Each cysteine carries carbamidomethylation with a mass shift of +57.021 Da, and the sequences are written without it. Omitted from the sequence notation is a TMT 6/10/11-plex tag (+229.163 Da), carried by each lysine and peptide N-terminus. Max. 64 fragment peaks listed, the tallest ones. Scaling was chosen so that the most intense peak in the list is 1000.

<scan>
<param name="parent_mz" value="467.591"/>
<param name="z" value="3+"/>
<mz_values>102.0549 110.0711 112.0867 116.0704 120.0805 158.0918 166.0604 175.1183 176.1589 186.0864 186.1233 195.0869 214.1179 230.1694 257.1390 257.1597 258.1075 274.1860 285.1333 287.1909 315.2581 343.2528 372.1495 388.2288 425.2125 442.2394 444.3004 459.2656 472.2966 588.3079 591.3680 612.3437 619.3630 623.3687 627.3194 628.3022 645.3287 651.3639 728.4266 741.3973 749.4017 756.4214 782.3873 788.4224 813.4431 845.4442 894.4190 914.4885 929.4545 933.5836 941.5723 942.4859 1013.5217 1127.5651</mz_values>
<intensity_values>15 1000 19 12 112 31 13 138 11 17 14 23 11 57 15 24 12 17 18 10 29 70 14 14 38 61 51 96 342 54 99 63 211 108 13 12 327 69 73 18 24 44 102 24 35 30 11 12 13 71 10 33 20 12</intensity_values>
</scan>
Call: LEFHGEANVR [0.90]
Modified residues: only the fixed ones | Elemental formula: C59[13C]4H98N17[15N]O18 | Calculated monoisotopic mass: 1399.7411 Da | Explained intensity: 86% | From protein: Cyclic nucleotide-binding domain-containing protein (NEMVEDRAFT_v1g245881, A7SKJ5) | Organism: Nematostella vectensis
Peak assignments: immonium H 110.0711; b2 472.2966; y6 645.3287; b3 619.3630; y1 175.1183; immonium F 120.0805; y7 782.3873; a3 591.3680; y4 459.2656; a4 728.4266; b1 343.2528; y4-NH3 442.2394; intact tag 230.1694; y5 588.3079; a2 444.3004; b4 756.4214; b5 813.4431; b6 942.4859; y1-NH3 158.0918; a1 315.2581; y2-NH3 257.1597; HG internal 195.0869; b7 1013.5217; immonium R-NH3 112.0867; FH internal 285.1333; y2 274.1860; AN internal 186.0864; immonium E 102.0549; FH-CO internal 257.1390; NV-CO internal 186.1233; GEAN internal 372.1495; y3 388.2288; y6-H2O 627.3194; y8 929.4545; y6-NH3 628.3022; b8 1127.5651; GEA internal 258.1075; a6 914.4885; NV internal 214.1179

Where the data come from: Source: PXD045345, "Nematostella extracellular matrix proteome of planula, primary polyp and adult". Species sampled: Nematostella vectensis. Sample details: material: decellularized mesoglea (extracellular matrix). Proteolysis: trypsin. Data acquired on Q Exactive.